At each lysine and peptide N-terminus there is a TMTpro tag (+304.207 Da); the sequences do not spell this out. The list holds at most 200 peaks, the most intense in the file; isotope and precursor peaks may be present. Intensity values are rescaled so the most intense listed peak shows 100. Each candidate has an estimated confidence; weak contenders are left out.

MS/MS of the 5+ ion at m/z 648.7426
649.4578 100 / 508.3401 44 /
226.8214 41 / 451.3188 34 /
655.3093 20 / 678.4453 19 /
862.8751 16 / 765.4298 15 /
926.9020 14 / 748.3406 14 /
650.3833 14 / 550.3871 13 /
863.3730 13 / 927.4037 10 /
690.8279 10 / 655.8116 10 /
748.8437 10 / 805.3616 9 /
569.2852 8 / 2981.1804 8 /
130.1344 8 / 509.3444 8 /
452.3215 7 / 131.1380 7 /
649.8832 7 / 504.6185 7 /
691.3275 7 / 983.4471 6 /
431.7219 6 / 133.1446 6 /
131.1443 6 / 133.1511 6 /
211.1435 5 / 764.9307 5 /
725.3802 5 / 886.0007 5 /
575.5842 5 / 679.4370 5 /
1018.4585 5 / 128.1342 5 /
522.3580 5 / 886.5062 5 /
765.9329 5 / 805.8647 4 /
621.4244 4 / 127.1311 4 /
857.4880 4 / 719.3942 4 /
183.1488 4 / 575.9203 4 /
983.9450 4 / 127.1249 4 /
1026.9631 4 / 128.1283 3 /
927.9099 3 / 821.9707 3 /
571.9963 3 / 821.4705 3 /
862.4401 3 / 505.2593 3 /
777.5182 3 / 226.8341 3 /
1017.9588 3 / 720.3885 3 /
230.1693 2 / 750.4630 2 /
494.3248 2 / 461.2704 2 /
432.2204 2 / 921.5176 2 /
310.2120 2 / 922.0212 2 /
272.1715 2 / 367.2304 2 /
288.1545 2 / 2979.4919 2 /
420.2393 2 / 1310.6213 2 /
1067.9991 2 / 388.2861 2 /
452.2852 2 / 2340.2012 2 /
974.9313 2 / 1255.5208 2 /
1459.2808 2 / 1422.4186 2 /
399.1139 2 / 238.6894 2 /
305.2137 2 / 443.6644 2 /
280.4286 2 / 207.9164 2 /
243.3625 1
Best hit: DAAYHFQGDADNDQLSVTPLVGLGK, 0.99
Calculated mass: 3238.6756 Da
Precursor mass error: +0.3 ppm
Explained intensity: 56%
Backbone bonds with an ion: 19 of 24
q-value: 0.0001
Fragment ions: reporter at 127.1249, reporter at 127.1311, reporter at 128.1283, reporter at 128.1342, reporter at 130.1344, reporter at 131.1380, reporter at 131.1443, reporter at 133.1446, reporter at 133.1511, int(PL-CO) at 183.1488, int(PL) at 211.1435, int(SVT) at 288.1545, whole tag at 305.2137, int(PLV) at 310.2120, int(PLVG) at 367.2304, b1 at 420.2393, b5^2+ at 431.7219, b5^2+ iso1 at 432.2204, y1 at 451.3188, y1 iso1 at 452.3215, y7^2+ at 494.3248, b6^2+ at 505.2593, y2 at 508.3401, y2 iso1 at 509.3444, b7^2+ at 569.2852, y3 at 621.4244, b9^2+ at 655.3093, b9^2+ iso1 at 655.8116, y4 at 678.4453, b10^2+ at 690.8279, b10^2+ iso1 at 691.3275, b4 at 725.3802, b11^2+ at 748.3406, b11^2+ iso1 at 748.8437, y5 at 777.5182, b12^2+ at 805.3616, b12^2+ iso1 at 805.8647, b5 at 862.4401, b13^2+ at 862.8751, b13^2+ iso1 at 863.3730, y15-H2O^2+ at 921.5176, y15-H2O^2+ iso1 at 922.0212, b14^2+ at 926.9020, b14^2+ iso1 at 927.4037, b14^2+ iso2 at 927.9099, b15-NH3^2+ at 974.9313, b15^2+ at 983.4471, b15^2+ iso1 at 983.9450, b16-H2O^2+ at 1017.9588, b16-NH3^2+ at 1018.4585, b16^2+ at 1026.9631

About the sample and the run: Cleavage enzyme: trypsin. Instrument: Orbitrap Fusion Lumos.